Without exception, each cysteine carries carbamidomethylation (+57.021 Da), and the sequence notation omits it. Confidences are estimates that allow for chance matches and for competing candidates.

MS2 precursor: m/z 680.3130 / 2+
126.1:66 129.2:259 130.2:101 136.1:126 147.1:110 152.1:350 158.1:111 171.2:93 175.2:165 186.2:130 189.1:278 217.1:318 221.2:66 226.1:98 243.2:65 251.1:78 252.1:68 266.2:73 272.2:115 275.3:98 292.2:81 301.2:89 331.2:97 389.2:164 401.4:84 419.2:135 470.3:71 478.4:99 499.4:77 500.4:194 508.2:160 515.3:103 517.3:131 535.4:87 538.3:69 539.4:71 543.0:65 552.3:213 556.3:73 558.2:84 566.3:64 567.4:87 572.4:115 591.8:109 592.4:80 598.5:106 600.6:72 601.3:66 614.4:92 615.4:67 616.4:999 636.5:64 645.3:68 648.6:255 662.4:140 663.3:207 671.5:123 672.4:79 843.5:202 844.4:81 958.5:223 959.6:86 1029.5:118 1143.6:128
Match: SENADYQYNKK
Probability correct: 0.99
Alternative assignments: -
Elemental formula: C58H86N16O22
Precursor error: +0.9 ppm
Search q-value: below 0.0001
From protein: Transcription elongation factor GreB (greB, P64274)
Position in protein: 43-53
Species: Escherichia coli
Residues whose order the peaks leave open: S1-E2, Y6-Q7
Peak assignments: 147.1 (y1) | 275.3 (y2) | 389.2 (y3) | 552.3 (y4) | 843.5 (y6) | 958.5 (y7) | 1029.5 (y8) | 515.3 (y8^2) | 1143.6 (y9) | 572.4 (y9^2) | 217.1 (b2) | 331.2 (b3) | 517.3 (b5) | 129.2 (y1-H2O) | 535.4 (y4-NH3) | 499.4 (b5-H2O) | 189.1 (a2) | 662.4 (y5-H2O or b6-H2O) | 663.3 (b6-NH3 or y5-NH3) | 671.5 (prec-H2O^2) | 136.1 (imm. Y) | 844.4 (y6 M+1) | 959.6 (y7 M+1)

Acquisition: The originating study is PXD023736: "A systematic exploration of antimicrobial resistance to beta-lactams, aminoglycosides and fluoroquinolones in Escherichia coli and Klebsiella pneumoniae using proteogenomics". The specimen is from Escherichia coli. Conditions of this sample: material: cell pellet; medium: Mueller-Hinton II broth; time: overnight culture. The digestion used trypsin. Instrument = Orbitrap Fusion Lumos; fragmentation = HCD. Fragments were measured at unit resolution, so match them within 0.5 m/z.